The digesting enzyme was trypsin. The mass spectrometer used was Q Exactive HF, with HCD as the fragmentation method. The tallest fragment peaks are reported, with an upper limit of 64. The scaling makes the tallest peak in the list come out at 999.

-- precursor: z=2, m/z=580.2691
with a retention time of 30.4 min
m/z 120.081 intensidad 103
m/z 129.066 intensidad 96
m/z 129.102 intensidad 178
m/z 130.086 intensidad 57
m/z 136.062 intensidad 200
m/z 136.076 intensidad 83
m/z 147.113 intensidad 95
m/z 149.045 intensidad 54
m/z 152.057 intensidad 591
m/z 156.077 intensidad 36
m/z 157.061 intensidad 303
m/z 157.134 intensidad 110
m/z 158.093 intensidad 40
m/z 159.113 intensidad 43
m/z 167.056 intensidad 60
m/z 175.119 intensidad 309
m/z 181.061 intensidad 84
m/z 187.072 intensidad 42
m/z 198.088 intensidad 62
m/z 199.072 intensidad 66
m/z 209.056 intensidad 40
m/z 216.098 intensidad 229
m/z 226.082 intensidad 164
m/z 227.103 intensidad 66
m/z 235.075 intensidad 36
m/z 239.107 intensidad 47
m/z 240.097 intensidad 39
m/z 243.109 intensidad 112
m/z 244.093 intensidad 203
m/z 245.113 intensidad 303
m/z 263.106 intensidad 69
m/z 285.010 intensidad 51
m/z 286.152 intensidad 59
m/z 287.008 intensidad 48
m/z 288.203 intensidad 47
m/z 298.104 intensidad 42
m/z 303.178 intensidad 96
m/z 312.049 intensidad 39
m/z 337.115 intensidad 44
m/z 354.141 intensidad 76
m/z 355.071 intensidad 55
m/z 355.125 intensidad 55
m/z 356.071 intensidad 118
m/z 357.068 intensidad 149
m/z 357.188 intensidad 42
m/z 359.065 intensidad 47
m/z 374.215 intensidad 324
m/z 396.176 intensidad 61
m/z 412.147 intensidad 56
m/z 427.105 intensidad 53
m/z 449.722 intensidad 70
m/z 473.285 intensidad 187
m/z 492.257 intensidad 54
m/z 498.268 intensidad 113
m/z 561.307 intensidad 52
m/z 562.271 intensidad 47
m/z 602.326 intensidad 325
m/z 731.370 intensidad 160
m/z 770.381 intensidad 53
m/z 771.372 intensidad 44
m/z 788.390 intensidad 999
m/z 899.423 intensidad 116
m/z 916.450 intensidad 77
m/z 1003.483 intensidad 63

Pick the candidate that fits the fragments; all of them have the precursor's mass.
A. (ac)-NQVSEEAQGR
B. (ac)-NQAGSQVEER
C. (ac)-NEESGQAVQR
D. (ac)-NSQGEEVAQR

(ac)-NSQGEEVAQR, listed as D. Number of matched b and y ions: 3 for A, 3 for B, 5 for C and 11 for D.

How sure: very likely, 90%
Ion assignments: 129.066 a1, 157.061 b1, 158.093 y1-NH3, 175.119 y1, 187.072 internal-GE, 216.098 a2, 226.082 b2-H2O, 244.093 b2, 286.152 y2-NH3, 303.178 y2, 354.141 b3-H2O, 355.125 b3-NH3, 357.188 y3-NH3, 374.215 y3, 412.147 b4-NH3, 449.722 y8-H2O++, 473.285 y4, 602.326 y5, 731.370 y6, 770.381 y7-H2O, 788.390 y7, 899.423 y8-NH3, 916.450 y8, 1003.483 y9